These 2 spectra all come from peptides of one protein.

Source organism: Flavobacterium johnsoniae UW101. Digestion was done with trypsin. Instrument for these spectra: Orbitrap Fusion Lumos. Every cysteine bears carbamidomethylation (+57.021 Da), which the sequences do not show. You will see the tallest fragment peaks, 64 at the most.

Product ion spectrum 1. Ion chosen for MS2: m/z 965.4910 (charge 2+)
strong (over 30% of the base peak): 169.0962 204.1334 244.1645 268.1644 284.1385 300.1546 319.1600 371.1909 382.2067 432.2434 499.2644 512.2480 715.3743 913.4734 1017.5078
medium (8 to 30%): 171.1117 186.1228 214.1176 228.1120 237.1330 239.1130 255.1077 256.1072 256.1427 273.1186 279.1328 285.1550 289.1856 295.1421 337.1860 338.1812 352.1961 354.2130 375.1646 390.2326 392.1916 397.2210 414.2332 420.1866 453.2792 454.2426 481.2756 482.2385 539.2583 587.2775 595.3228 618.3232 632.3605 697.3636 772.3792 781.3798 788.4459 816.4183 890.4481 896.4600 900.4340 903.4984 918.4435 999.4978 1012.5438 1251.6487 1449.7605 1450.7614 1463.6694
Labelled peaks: 186.1228 = y2-18, 204.1334 = y2, 255.1077 = b3-18, 273.1186 = b3, 319.1600 = y3, 338.1812 = internal THV, 352.1961 = internal ITH, 392.1916 = a4, 397.2210 = internal PWL, 414.2332 = y4-18, 420.1866 = b4, 432.2434 = y4, 482.2385 = internal PTPW, 499.2644 = internal FITH, 512.2480 = internal PWLD, 595.3228 = internal PTPWL, 618.3232 = y5, 697.3636 = y6-18, 715.3743 = y6, 781.3798 = b7, 816.4183 = y7, 890.4481 = a8, 900.4340 = b8-18, 913.4734 = y8, 918.4435 = b8, 999.4978 = b9-18, 1012.5438 = y9, 1017.5078 = b9
Interpretation: GSQFFITHVPTPWLDGK 0.99

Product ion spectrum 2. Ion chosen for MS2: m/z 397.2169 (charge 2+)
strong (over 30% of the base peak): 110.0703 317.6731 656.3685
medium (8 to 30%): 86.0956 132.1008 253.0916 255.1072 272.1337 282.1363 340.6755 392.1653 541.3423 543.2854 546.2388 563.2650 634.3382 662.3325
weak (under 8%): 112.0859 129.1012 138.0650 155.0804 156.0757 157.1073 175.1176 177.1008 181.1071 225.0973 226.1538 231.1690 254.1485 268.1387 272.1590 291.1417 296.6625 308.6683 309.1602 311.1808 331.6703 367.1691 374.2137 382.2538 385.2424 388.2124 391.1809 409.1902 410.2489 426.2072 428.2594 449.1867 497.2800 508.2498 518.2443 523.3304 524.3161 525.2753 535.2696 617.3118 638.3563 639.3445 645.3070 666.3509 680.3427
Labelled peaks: 86.0956 = Imm-L/I, 110.0703 = Imm-H, 112.0859 = Imm-R-17, 132.1008 = y1, 155.0804 = internal PG, 225.0973 = a2, 231.1690 = y2, 253.0916 = b2, 254.1485 = internal PGV, 272.1337 = internal DR, 282.1363 = b5^2+, 311.1808 = internal RPG, 331.6703 = b6^2+, 385.2424 = y4, 388.2124 = parent-18^2+, 391.1809 = b3-18, 392.1653 = b3-17, 409.1902 = b3, 410.2489 = internal RPGV, 426.2072 = internal DRPG, 524.3161 = y5-17, 535.2696 = a5, 541.3423 = y5, 546.2388 = b5-17, 563.2650 = b5, 634.3382 = a6, 638.3563 = y6-18, 639.3445 = y6-17, 645.3070 = b6-17, 656.3685 = y6, 662.3325 = b6
Interpretation: HDRPGVL 0.95

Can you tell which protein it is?
Peptidyl-prolyl cis-trans isomerase (Fjoh_2191, A5FHU6).

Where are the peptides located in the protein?
HDRPGVL (93-99), GSQFFITHVPTPWLDGK (110-126).

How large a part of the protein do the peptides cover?
The covered part amounts to 24 of 310 residues (8%).